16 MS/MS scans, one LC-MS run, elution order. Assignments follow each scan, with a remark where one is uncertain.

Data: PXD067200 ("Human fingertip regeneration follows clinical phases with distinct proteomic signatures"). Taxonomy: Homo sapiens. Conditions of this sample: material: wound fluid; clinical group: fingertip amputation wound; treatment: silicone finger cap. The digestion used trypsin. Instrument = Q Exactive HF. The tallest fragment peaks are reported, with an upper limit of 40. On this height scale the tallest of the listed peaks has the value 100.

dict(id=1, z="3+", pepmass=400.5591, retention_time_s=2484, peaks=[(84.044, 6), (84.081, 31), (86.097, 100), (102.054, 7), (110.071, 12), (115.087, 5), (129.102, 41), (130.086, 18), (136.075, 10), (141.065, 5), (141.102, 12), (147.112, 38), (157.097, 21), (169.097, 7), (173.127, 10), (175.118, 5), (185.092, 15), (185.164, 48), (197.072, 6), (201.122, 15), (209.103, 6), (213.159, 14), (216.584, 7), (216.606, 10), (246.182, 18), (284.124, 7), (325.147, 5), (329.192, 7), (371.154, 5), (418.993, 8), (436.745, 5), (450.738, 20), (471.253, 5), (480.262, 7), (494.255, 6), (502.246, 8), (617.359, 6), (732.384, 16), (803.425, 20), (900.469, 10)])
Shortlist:
#1 VLSPADKT(+27.99)NVK (85%)
Ion assignments: 84.081 (immonium K-17), 86.097 (immonium L/I), 129.102 (y1-18), 130.086 (y1-17), 141.102 (PA-28 internal), 147.112 (y1), 157.097 (SP-28 internal), 169.097 (PA internal), 173.127 (LS-28 internal), 185.092 (SP internal), 185.164 (a2), 201.122 (LS internal), 213.159 (b2), 246.182 (y2), 284.124 (PAD internal), 371.154 (SPAD internal), 450.738 (y8^2), 471.253 (y4-18), 494.255 (y9^2), 617.359 (y5), 732.384 (y6), 803.425 (y7), 900.469 (y8)

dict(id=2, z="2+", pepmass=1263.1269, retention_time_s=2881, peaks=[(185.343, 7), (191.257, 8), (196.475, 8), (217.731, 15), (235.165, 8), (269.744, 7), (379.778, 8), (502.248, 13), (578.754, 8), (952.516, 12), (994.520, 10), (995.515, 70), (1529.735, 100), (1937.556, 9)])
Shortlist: no peptide assigned

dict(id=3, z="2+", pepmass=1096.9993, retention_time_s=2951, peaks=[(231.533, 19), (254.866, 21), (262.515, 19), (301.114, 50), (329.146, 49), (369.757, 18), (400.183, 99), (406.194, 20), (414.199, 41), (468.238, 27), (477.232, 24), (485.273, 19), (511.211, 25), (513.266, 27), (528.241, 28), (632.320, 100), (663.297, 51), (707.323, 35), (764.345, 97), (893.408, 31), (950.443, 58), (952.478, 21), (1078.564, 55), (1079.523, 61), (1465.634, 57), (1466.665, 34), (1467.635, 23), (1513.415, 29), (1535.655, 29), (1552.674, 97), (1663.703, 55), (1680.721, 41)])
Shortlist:
#1 VDNALQSGNSQESVTE(+57.02)QDSK (20%)
#2 VDNALQSGNSQESVTEQD(+57.02)SK (15%)
Ion assignments under the best match: 301.114 (DNA internal), 329.146 (b3), 400.183 (b4), 414.199 (DNAL internal), 477.232 (y4), 485.273 (a5), 513.266 (b5), 663.297 (y5), 764.345 (y6), 950.443 (y8), 1465.634 (y13), 1535.655 (y14-17), 1552.674 (y14), 1663.703 (y15-17), 1680.721 (y15)

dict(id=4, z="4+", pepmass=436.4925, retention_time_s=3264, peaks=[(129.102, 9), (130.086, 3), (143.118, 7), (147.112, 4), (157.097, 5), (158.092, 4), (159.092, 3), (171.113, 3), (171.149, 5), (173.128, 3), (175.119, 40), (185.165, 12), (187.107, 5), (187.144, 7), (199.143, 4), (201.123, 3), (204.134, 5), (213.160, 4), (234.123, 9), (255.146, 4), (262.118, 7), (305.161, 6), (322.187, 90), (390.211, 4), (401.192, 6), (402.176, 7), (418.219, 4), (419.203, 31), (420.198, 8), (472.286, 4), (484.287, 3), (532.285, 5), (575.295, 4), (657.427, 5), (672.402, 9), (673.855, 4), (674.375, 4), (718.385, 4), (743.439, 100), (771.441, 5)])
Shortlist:
#1 VLSPADKTNVK(+58.01)AAWGK (35%)
Ion assignments: 129.102 (y1-18), 130.086 (y1-17), 147.112 (y1), 159.092 (immonium W), 185.165 (a2), 187.107 (y2-17), 204.134 (y2), 213.160 (b2), 390.211 (y3), 532.285 (y5), 673.855 (y12^2), 718.385 (y6)

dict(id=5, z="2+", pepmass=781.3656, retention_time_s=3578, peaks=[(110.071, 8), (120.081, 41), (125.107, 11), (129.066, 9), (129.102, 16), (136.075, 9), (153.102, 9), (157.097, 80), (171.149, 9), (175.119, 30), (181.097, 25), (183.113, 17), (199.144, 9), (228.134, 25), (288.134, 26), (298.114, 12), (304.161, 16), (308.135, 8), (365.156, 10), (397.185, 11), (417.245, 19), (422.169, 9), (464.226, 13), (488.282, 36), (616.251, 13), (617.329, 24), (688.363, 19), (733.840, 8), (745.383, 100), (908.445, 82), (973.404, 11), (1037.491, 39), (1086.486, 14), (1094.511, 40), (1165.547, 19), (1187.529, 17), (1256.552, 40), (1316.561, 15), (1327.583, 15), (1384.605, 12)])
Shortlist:
#1 VGT(-18.01)RC(+57.02)C(+57.02)TKPESER (15%)
#2 VGTRC(+57.02)C(+57.02)T(-18.01)KPESER (15%)
Ion assignments under the best match: 129.102 (a2), 157.097 (b2), 175.119 (y1), 304.161 (y2), 464.226 (b8-18^2), 745.383 (y6)

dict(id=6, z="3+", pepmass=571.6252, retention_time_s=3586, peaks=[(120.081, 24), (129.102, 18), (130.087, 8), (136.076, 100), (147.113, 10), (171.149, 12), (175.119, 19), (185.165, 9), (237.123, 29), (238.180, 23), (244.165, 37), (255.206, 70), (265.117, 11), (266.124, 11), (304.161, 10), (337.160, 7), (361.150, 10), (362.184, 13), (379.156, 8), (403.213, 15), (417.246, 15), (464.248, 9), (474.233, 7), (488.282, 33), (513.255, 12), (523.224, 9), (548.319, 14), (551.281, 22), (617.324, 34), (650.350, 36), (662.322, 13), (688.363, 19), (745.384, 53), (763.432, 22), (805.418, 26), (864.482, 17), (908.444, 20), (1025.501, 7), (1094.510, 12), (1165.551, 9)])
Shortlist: not identified

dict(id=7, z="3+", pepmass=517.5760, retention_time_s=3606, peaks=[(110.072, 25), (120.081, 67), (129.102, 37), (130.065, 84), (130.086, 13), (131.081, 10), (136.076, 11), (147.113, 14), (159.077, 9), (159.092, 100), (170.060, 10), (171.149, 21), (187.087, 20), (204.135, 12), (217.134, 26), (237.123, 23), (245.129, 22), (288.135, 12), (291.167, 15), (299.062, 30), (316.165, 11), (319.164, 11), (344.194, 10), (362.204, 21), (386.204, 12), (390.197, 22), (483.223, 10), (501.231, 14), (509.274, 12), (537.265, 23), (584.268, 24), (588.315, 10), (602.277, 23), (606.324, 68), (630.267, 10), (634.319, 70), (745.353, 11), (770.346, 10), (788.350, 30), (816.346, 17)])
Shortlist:
#1 KAADDTWEPFAS(+27.99)GK (30%)
Ion assignments: 120.081 (immonium F), 129.102 (y1-18), 130.086 (y1-17), 147.113 (y1), 159.092 (immonium W), 187.087 (y4-17^2), 204.135 (y2), 217.134 (PF-28 internal), 245.129 (PF internal), 288.135 (TW internal), 316.165 (PFA internal), 319.164 (y3), 386.204 (b4), 390.197 (y4), 483.223 (b5-18), 501.231 (b5), 537.265 (y5), 584.268 (b6-18), 602.277 (b6), 634.319 (y6), 745.353 (y7-18), 770.346 (b7-18), 788.350 (b7)

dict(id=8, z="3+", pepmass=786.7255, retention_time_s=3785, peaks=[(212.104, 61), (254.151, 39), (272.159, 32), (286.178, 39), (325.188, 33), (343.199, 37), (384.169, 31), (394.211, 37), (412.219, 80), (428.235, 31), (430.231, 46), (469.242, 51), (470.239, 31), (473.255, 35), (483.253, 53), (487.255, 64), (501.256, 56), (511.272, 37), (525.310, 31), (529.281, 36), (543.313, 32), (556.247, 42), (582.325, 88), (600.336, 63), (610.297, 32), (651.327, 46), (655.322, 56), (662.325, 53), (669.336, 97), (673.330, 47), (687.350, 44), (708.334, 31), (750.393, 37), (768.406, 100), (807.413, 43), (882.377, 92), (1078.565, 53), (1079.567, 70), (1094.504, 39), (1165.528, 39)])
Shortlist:
#1 (+57.02)-SITSPTTLYDRYSSPPASTTR (25%)
#2 TANRDAALSSHRHPGC(+57.02)AQRPR (20%)
Ion assignments under the best match: 669.336 (y12^2), 807.413 (y14^2)

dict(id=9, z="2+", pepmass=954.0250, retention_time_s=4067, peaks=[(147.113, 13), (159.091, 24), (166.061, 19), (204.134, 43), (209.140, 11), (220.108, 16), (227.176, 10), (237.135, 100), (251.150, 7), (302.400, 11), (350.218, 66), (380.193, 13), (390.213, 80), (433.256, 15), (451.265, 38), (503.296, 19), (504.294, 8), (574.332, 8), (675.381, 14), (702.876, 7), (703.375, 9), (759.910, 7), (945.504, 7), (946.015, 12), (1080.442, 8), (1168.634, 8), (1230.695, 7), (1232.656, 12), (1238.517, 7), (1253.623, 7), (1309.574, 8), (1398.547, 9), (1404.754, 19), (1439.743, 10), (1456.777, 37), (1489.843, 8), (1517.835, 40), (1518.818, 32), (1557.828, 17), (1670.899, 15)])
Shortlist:
#1 VHLTPEE(+14.02)KTAVNALWGK (60%)
#2 VHLTPEEK(+14.02)TAVNALWGK (10%)
#3 VHLTPE(+14.02)EKTAVNALWGK (10%)
Ion assignments under the best match: 147.113 (y1), 159.091 (immonium W), 204.134 (y2), 209.140 (a2), 237.135 (b2), 251.150 (HL internal), 350.218 (b3), 390.213 (y3), 433.256 (b4-18), 451.265 (b4), 503.296 (y4), 574.332 (y5), 702.876 (b13^2), 703.375 (b13^2 iso1), 945.504 (precursor-17^2), 1230.695 (y11), 1404.754 (b13), 1439.743 (y13-17), 1456.777 (y13), 1489.843 (a14), 1517.835 (b14), 1557.828 (y14), 1670.899 (y15)

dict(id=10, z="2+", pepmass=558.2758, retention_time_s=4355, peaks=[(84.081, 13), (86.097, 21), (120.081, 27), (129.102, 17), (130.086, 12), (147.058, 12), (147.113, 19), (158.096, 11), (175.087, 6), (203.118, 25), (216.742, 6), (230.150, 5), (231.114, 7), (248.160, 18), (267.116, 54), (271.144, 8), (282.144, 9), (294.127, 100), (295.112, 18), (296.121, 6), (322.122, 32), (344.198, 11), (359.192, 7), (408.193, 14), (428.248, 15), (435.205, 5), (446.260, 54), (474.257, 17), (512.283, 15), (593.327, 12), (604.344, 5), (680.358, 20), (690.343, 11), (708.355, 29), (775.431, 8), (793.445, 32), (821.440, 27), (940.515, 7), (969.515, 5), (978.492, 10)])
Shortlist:
#1 M(+15.99)FLS(+27.99)FPTTK (85%)
Ion assignments: 84.081 (immonium K-17), 86.097 (immonium L/I), 120.081 (immonium F), 129.102 (y1-18), 130.086 (y1-17), 147.113 (y1), 230.150 (y2-18), 231.114 (b2-64), 248.160 (y2), 267.116 (a2), 295.112 (b2), 344.198 (b3-64), 408.193 (b3), 428.248 (y4-18), 446.260 (y4), 593.327 (y5), 690.343 (y6-18), 708.355 (y6), 821.440 (y7)

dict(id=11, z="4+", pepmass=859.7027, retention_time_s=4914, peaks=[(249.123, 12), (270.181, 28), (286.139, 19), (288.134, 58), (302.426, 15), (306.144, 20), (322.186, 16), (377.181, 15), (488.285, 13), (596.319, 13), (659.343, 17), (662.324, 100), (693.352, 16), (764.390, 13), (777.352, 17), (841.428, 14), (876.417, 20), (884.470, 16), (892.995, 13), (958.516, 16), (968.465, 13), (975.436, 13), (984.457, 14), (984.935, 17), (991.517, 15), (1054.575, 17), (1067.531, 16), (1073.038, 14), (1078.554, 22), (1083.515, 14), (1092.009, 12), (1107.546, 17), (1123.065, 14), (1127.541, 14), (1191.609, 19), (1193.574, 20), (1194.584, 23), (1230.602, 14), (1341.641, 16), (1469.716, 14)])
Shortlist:
#1 KVADALTNAVAHVDDMPNALSALSDLHAHK(+42.01)LR (30%)
Ion assignments: 596.319 (b12^2), 884.470 (b9), 892.995 (y16^2), 958.516 (y17^2), 1054.575 (b11), 1067.531 (b21^2), 1123.065 (y20^2), 1191.609 (y21^2), 1194.584 (b24-17^2)

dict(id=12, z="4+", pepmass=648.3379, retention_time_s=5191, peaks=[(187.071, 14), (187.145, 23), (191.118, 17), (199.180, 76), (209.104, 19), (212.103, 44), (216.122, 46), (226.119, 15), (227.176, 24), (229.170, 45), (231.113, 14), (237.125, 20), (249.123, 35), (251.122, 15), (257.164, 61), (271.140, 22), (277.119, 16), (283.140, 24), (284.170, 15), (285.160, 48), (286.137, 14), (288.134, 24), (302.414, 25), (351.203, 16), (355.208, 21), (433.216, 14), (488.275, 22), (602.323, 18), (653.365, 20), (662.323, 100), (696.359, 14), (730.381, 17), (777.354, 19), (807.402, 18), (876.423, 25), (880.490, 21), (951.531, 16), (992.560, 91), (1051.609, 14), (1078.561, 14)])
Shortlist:
#1 EFTPQM(+15.99)QAAYQKVVAGVANALAHK isolated at M+2 (75%)
Ion assignments: 249.123 (a2), 277.119 (b2), 284.170 (y2), 355.208 (y3), 653.365 (y6), 880.490 (y9), 951.531 (y10)

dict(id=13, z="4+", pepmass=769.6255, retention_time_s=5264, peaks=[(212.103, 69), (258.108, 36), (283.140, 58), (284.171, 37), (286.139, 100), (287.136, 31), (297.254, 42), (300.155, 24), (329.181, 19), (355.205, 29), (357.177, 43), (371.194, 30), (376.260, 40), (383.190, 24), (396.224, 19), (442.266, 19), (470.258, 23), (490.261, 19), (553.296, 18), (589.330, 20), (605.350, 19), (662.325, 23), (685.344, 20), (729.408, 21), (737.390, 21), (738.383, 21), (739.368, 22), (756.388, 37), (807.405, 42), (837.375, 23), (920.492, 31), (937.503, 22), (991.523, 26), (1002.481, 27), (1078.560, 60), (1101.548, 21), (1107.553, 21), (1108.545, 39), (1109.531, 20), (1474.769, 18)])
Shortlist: no reliable match

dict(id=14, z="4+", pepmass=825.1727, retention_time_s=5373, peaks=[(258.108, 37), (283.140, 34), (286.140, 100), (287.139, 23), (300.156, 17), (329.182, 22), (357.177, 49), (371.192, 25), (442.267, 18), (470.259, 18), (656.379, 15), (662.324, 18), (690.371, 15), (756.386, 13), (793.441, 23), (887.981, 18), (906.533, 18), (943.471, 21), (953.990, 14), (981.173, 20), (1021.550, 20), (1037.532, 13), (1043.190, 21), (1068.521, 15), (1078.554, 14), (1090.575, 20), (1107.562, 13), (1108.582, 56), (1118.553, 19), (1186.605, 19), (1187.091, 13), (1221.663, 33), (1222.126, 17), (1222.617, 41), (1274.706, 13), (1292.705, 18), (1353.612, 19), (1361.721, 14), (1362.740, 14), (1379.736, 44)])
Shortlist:
#1 VADALTNAVAHVDDMPNALSALSDLH(+15.99)AH(+15.99)KLR (40%)
Ion assignments: 258.108 (ADA internal), 283.140 (PNA internal), 286.140 (b3), 300.156 (DAL internal), 329.182 (a4), 357.177 (b4), 371.192 (ADAL internal), 442.267 (a5), 470.259 (b5), 690.371 (y12^2), 756.386 (b8), 793.441 (y6), 887.981 (y16^2), 906.533 (y7), 943.471 (y26^3), 981.173 (y27^3), 1021.550 (y8), 1043.190 (y29^3), 1068.521 (y19^2), 1090.575 (y9-18), 1108.582 (y9), 1221.663 (y10), 1274.706 (y11-18), 1292.705 (y11), 1361.721 (y12-18), 1379.736 (y12)

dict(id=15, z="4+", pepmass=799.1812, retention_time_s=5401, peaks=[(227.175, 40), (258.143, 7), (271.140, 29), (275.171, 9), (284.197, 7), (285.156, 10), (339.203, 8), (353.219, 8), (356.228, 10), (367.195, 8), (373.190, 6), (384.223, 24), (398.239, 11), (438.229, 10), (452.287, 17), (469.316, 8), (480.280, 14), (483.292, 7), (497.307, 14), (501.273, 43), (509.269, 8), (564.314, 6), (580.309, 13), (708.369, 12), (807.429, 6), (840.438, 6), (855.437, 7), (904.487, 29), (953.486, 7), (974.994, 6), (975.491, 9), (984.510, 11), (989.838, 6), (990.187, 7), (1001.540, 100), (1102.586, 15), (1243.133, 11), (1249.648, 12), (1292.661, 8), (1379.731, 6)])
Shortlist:
#1 LLGNVLVC(+57.02)VLAH(+57.02)HFGKEFTPPVQAAYQK (25%)
#2 LLGNVLVC(+57.02)VLAHH(+57.02)FGKEFTPPVQAAYQK (25%)
#3 LLGNVLVC(+57.02)VLAHHFGK(+57.02)EFTPPVQAAYQK (15%)
#4 LLGNVLVC(+57.02)VLAHHFGKE(+57.02)FTPPVQAAYQK (10%)
Ion assignments under the best match: 227.175 (b2), 258.143 (y2-17), 271.140 (GNV internal), 275.171 (y2), 284.197 (b3), 285.156 (LGN internal), 373.190 (LVC(+57.02) internal), 384.223 (LGNV internal), 398.239 (b4), 438.229 (y3), 469.316 (a5), 480.280 (b5-17), 497.307 (b5), 501.273 (y9^2), 509.269 (y4), 564.314 (PPVQAA internal), 580.309 (y5), 708.369 (y6), 807.429 (y7), 904.487 (y8), 984.510 (y9-17), 989.838 (y26^3), 1001.540 (y9), 1102.586 (y10), 1243.133 (y21^2), 1249.648 (y11), 1292.661 (y22^2)

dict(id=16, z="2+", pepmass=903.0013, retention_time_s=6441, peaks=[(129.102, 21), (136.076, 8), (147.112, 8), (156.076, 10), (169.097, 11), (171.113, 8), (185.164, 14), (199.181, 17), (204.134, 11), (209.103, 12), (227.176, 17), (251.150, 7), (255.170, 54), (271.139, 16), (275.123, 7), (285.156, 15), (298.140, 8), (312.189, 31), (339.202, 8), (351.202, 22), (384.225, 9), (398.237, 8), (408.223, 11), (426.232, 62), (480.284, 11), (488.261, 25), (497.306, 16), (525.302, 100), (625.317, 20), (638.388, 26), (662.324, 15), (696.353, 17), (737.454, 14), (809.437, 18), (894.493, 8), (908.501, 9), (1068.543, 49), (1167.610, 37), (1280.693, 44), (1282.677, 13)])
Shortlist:
#1 (+27.99)-LLGNVLVC(+57.02)VLAHHFGK (90%)
Ion assignments: 129.102 (y1-18), 147.112 (y1), 171.113 (LG internal), 204.134 (y2), 209.103 (AH internal), 227.176 (a2), 255.170 (b2), 271.139 (GNV internal), 275.123 (HH internal), 285.156 (LGN internal), 312.189 (b3), 351.202 (y3), 384.225 (LGNV internal), 398.237 (a4), 408.223 (b4-18), 426.232 (b4), 488.261 (y4), 497.306 (a5), 525.302 (b5), 625.317 (y5), 638.388 (b6), 696.353 (y6), 737.454 (b7), 809.437 (y7), 894.493 (precursor-17^2), 908.501 (y8), 1068.543 (y9), 1167.610 (y10), 1280.693 (y11)